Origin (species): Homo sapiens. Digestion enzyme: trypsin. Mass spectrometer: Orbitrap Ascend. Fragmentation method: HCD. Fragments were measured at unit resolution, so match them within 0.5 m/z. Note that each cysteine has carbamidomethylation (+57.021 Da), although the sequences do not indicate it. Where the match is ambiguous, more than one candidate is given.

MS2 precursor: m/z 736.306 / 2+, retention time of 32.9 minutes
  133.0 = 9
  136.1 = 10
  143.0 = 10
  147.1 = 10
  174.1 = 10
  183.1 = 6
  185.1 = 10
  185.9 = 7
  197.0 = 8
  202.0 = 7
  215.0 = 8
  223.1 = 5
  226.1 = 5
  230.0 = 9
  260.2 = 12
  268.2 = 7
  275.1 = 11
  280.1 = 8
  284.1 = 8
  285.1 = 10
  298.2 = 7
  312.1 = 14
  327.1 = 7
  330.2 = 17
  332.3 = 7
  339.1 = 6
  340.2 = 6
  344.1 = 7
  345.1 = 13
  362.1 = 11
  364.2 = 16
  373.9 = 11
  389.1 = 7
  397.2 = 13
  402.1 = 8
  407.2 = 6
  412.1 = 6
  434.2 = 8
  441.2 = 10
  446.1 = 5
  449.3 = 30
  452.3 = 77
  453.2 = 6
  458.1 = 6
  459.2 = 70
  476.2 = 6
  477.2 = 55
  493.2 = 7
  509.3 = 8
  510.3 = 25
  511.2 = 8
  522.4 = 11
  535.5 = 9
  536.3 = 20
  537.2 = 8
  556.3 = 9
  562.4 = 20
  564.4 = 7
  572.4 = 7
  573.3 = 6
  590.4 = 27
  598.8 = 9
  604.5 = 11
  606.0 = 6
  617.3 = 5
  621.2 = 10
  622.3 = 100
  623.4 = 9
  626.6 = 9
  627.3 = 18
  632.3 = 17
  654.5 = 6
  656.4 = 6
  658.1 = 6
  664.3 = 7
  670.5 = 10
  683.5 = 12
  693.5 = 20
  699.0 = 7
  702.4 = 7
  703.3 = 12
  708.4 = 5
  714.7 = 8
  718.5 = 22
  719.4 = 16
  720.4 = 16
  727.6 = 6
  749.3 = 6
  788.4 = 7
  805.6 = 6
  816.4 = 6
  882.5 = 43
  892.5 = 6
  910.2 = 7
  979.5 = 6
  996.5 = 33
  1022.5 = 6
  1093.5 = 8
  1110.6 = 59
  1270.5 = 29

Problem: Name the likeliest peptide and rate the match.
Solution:
- NSCNNFIYGGCR[Label:13C(6)15N(4)] - 0.99

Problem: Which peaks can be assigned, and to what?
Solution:
mz,ion
136.1,imm(Y)
174.1,a2
185.1,b2-NH3
202.0,b2
344.1,b3-H2O
345.1,b3-NH3 or y2
362.1,b3
402.1,y3
441.2,y4-H2O
458.1,b4-H2O
459.2,y4
476.2,b4
590.4,b5
622.3,y5
623.4,y5 M+1
882.5,y7
979.5,y8-NH3
996.5,y8
1093.5,y9-NH3
1110.6,y9
1270.5,y10

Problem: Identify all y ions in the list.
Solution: y3, y4, y5, y7, y8, y9 and y10.

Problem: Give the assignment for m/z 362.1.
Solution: m/z 362.1, ion b3, the first 3 residues (NSC), charge 1+.